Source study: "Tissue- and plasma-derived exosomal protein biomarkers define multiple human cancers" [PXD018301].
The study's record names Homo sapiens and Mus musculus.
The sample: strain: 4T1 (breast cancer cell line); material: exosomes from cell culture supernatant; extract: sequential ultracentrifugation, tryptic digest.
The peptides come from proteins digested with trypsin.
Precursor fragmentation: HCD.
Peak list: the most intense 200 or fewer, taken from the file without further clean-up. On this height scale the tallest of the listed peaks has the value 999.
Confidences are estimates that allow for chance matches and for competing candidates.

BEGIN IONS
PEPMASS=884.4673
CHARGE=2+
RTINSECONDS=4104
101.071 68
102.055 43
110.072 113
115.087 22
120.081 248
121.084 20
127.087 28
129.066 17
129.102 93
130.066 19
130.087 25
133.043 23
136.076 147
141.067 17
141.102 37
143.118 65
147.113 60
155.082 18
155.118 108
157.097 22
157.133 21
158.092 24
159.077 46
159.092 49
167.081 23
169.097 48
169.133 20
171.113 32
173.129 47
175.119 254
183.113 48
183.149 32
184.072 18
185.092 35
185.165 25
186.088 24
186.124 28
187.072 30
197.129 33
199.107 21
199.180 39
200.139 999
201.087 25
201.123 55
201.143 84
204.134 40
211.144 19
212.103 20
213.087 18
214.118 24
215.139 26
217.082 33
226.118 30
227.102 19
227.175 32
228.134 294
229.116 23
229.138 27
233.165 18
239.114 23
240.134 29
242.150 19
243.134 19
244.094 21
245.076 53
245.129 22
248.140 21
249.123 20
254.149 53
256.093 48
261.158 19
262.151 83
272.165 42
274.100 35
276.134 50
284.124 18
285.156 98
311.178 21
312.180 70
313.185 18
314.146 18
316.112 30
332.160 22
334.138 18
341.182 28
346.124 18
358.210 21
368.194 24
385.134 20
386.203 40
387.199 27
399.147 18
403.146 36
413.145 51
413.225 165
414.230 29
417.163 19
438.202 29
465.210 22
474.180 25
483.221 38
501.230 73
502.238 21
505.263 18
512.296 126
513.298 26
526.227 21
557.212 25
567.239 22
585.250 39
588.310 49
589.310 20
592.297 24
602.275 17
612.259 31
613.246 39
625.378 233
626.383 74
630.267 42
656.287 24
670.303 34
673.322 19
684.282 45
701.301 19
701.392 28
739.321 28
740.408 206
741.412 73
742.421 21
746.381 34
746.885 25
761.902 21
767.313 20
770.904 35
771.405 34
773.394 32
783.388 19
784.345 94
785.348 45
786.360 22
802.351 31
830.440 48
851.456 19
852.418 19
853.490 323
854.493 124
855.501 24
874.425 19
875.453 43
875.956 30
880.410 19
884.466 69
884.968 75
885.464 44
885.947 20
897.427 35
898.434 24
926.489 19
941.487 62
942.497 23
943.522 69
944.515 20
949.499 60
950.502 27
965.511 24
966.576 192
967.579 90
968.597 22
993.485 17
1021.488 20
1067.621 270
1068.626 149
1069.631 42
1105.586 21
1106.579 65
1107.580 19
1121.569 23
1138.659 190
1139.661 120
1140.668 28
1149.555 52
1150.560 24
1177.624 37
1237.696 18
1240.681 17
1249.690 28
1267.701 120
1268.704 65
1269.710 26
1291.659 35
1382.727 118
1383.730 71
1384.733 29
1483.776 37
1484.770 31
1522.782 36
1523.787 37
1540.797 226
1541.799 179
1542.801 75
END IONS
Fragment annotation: 175.119 y1 +R; 312.180 y2 +H; 413.225 y3 +T; 512.296 y4 +V; 625.378 y5 +I; 740.408 y6 +D; 853.490 y7 +I; 966.576 y8 +I; 1067.621 y9 +T; 1138.659 y10 +A; 1267.701 y11 +E; 1382.727 y12 +D; 1483.776 y13 +T; 1540.797 y14 +G; 770.904 y14(2+); 228.134 b2 +[+57.0215]-GI; 285.156 b3 +G; 386.203 b4 +T; 501.230 b5 +D; 630.267 b6 +E; 802.351 b8 +AT; 158.092 y1-NH3; 1249.690 y11-H2O; 1522.782 y14-H2O; 761.902 y14-H2O(2+); 368.194 b4-H2O; 483.221 b5-H2O; 612.259 b6-H2O; 784.345 b8-H2O; 897.427 b9-H2O; 200.139 a2; 358.210 a4; 602.275 a6; 875.453 parent-H2O(2+); 884.466 parent(2+); 141.067 internal GT-H2O; 143.118 internal IG-CO; 159.077 internal GT; 171.113 internal IG; 173.129 internal VT-CO; 183.113 internal VT-H2O; 197.129 internal TI-H2O; 199.180 internal II-CO; 201.087 internal EA; 201.123 internal VT; 215.139 internal TI; 217.082 internal TD; 227.175 internal II; 239.114 internal TH; 245.076 internal DE; 316.112 internal DEA; 346.124 internal TDE; 403.146 internal GTDE; 417.163 internal TDEA; 102.055 E immonium; 110.072 H immonium; 201.143 a2+i; 229.138 b2+i; 313.185 y2+i; 414.230 y3+i; 502.238 b5+i; 513.298 y4+i; 626.383 y5+i; 741.412 y6+i; 742.421 y6+2i; 771.405 y14(2+)+i; 785.348 b8-H2O+i; 854.493 y7+i; 855.501 y7+2i; 875.956 parent-H2O(2+)+i; 884.968 parent(2+)+i; 885.464 parent(2+)+2i; 898.434 b9-H2O+i; 967.579 y8+i; 1068.626 y9+i; 1069.631 y9+2i; 1139.661 y10+i; 1140.668 y10+2i; 1268.704 y11+i; 1269.710 y11+2i; 1383.730 y12+i; 1384.733 y12+2i; 1484.770 y13+i; 1523.787 y14-H2O+i; 1541.799 y14+i; 1542.801 y14+2i
Likeliest peptide: [+57.0215]-GIGTDEATIIDIVTHR
Estimated confidence: 50%
Observed mass: 1766.920 Da